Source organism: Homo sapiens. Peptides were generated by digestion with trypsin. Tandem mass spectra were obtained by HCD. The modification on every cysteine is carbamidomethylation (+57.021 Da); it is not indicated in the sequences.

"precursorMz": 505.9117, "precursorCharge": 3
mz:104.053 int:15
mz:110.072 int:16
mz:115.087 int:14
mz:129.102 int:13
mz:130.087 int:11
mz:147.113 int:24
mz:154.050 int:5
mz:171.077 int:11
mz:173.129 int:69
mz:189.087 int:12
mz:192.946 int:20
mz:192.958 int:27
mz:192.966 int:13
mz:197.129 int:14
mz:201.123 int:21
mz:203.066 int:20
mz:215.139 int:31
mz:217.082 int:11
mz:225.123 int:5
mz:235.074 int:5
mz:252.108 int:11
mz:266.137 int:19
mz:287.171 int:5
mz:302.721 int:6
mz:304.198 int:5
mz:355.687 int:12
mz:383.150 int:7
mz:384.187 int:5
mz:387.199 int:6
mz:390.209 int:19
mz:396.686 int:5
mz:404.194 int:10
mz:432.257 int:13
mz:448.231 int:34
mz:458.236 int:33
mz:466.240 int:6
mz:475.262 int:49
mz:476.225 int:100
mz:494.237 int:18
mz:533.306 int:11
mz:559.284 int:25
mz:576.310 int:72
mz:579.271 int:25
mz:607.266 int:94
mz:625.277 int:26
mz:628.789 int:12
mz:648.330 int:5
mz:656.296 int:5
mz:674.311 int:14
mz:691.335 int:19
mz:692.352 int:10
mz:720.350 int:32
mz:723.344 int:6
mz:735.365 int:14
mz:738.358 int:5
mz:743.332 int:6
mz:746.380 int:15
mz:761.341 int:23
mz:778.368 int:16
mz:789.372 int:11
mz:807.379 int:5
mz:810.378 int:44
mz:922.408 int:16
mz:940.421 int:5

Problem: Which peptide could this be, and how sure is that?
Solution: ELNHMLSDTGNR[Deamidated]K, 0.98

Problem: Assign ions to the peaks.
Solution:
m/z 104.053: imm(M)
m/z 110.072: imm(H)
m/z 129.102: y1-H2O
m/z 130.087: y1-NH3
m/z 147.113: y1
m/z 173.129: LS-CO internal
m/z 189.087: DT-CO internal
m/z 201.123: LS internal
m/z 203.066: SD internal
m/z 215.139: a2
m/z 217.082: DT internal
m/z 225.123: b2-H2O
m/z 252.108: NH internal
m/z 287.171: y2-NH3
m/z 304.198: y2
m/z 383.150: NHM internal
m/z 404.194: b7-H2O++
m/z 458.236: y4-NH3
m/z 466.240: a4
m/z 475.262: y4
m/z 476.225: b4-H2O
m/z 494.237: b4
m/z 559.284: y5-NH3
m/z 576.310: y5
m/z 607.266: b5-H2O
m/z 625.277: b5
m/z 628.789: y11-NH3++
m/z 674.311: y6-NH3
m/z 691.335: y6
m/z 720.350: b6-H2O
m/z 738.358: b6
m/z 761.341: y7-NH3
m/z 778.368: y7
m/z 807.379: b7-H2O
m/z 922.408: b8-H2O
m/z 940.421: b8

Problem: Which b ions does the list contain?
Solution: b4, b5, b6 and b8.